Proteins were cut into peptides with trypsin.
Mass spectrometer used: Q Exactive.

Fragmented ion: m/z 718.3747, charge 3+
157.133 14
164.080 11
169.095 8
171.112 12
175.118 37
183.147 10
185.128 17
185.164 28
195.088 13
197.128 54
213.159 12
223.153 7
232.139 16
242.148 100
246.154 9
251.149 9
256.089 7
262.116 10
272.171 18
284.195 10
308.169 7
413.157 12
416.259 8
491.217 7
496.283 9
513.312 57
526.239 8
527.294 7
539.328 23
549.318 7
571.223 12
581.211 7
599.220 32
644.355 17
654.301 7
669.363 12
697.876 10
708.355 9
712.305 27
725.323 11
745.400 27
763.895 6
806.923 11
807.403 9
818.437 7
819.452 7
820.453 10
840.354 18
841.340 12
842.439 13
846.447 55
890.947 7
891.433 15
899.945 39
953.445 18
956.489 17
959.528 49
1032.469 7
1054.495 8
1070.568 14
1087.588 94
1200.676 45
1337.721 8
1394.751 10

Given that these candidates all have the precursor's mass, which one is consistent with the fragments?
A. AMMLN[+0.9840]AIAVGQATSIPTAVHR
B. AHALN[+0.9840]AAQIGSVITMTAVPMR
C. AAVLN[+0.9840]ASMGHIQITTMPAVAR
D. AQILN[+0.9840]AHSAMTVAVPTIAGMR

C fits best. Matched ions (b and y): 1 for A, 1 for B, 19 for C and 3 for D.

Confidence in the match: good
Peak assignments:
- 175.118: y(1)+
- 246.154: y(2)+
- 416.259: y(4)+
- 513.312: y(5)+
- 644.355: y(6)+
- 745.400: y(7)+
- 846.447: y(8)+
- 959.528: y(9)+
- 1087.588: y(10)+
- 1200.676: y(11)+
- 1337.721: y(12)+
- 669.363: y(12)++
- 1394.751: y(13)+
- 697.876: y(13)++
- 842.439: y(16)++
- 899.945: y(17)++
- 956.489: y(18)++
- 242.148: b(3)+
- 953.445: b(10)+
- 496.283: y(5)-NH3+
- 1070.568: y(10)-NH3+
- 890.947: y(17)-H2O++
- 891.433: y(17)-NH3++
- 169.095: PA internal
- 171.112: AV internal
- 185.164: VL-CO internal
- 195.088: GH internal
- 213.159: VL internal
- 223.153: HI-CO internal
- 251.149: HI internal
- 284.195: AVL internal
- 308.169: GHI internal
- 413.157: SMGH internal